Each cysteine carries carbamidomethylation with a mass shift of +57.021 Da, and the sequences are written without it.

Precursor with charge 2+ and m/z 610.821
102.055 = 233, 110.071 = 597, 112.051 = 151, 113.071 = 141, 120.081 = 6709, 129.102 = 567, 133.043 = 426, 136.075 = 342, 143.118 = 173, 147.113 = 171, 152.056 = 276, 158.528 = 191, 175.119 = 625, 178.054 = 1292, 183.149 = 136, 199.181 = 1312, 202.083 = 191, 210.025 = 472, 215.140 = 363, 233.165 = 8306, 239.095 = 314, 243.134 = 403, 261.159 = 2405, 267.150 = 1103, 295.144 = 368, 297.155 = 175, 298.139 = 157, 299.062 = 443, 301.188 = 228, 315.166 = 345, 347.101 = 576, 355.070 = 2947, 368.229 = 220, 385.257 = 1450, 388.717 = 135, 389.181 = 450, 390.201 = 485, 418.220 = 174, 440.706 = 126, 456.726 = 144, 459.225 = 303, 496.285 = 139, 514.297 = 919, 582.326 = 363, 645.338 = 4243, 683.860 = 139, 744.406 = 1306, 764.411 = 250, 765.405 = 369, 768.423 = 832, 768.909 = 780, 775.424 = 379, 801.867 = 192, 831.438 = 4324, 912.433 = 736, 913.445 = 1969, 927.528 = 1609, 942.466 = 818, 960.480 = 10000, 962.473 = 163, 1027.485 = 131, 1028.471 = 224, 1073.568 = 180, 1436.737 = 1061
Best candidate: FIESVMEPLR (prob. 99%)
Matched intensity: 65%
Bond coverage: 8 of 9
From protein: Dihydroorotase (pyrC, Q8X8N8)
Organism: Escherichia coli
Observed mass: 1219.627 Da
Residues the ladder does not order: P8-L9
Assigned peaks:
- y1, 175.119
- y3, 385.257
- y4, 514.297
- y5, 645.338
- y6, 744.406
- y7, 831.438
- y8, 960.480
- y9, 1073.568
- b2, 261.159
- b3, 390.201
- y3-NH3, 368.229
- y4-H2O, 496.285
- y8-H2O, 942.466
- b4-H2O, 459.225
- a2, 233.165
- int IE-CO, 215.140
- int IE, 243.134
- imm E, 102.055
- imm F, 120.081

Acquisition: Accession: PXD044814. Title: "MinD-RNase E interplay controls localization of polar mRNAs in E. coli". The sample is from Escherichia coli. The sample: strain: chi1488 (minicell-producing); material: minicells (cell poles); extract: anti-GFP pull-down of MS2-GFP-bound RNA, on-bead tryptic digest. Digestion of the proteins employed trypsin. Source instrument: Q Exactive Plus. Fragment m/z values are singly charged equivalents where a charge could be assigned, and as recorded otherwise.